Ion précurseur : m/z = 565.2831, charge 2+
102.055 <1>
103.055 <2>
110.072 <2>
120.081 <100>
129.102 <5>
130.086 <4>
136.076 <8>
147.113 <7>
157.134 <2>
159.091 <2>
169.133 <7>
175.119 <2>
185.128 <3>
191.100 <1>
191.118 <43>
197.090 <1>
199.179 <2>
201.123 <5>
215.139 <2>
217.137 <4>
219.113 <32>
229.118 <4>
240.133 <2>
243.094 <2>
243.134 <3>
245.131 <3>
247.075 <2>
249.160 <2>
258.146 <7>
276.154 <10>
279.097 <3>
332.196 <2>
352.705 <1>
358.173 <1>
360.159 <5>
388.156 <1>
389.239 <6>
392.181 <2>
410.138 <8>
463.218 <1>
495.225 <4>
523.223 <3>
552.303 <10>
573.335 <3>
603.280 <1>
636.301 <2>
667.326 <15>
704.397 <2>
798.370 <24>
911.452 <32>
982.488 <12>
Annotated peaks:
102.055	Imm-E
120.081	Imm-F
129.102	y1-H2O
130.086	y1-NH3
136.076	Imm-Y
147.113	y1
157.134	int AL-CO
185.128	int AL
191.118	a2
215.139	int LE-CO
217.137	int LM-CO
219.113	b2
243.134	int LE
245.131	int LM
247.075	int MD
258.146	y2-H2O
276.154	y2
279.097	int DY
332.196	b3
360.159	int LMD
389.239	y3
392.181	int DYL
410.138	int MDY
523.223	int LMDY
552.303	y4
667.326	y5
798.370	y6
911.452	y7
982.488	y8
Candidate sequences: {"FALMDYLEK": "near certain, 99%"}
Modified residues: none | Calculated monoisotopic mass: 1128.5525 Da | Precursor mass error: -0.8 ppm | Backbone bonds with an ion: 8 of 8 | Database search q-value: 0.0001 | Protein: Sk-tropomodulin (tmod4, Q9PUQ6) | Organism: Danio rerio | Stretches of unproven order: none

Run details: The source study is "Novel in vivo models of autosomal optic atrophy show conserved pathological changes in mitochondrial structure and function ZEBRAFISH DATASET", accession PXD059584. This one is from Danio rerio. Recorded for this sample: material: larval heads. Protein cleavage by trypsin. The instrument was Q Exactive. These are deconvoluted peaks, so an ion of higher charge, the precursor included, can appear at its 1+ m/z.